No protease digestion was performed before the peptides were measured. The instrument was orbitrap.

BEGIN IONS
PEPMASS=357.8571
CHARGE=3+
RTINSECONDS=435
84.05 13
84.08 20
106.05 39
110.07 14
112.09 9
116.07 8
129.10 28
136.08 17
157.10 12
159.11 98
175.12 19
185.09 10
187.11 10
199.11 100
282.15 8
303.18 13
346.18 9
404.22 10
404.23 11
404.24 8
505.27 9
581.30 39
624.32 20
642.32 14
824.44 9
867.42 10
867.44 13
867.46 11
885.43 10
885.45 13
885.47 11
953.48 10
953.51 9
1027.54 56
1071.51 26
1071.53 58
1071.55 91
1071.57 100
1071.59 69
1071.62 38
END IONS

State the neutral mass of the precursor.
1070.549 Da, obtained as 3 × (m/z − 1.00728).

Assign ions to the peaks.
mz,ion
175.12,y1 +R
303.18,y3 +AG
404.23,y4 +T
505.27,y5 +T
885.45,y8 +KDH
187.11,b2 +SV
624.32,y6-H2O
867.44,y8-H2O
159.11,a2
1071.55,precursor
84.08,immonium K-NH3
110.07,immonium H
112.09,immonium R-NH3

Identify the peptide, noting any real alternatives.
SVKDHTTAGR
Est. probability: 99%

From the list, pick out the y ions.
y1, y3, y4, y5 and y8.

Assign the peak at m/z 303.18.
m/z: 303.18 | Ion: y3 | Description: the last 3 residues (AGR), charge 1+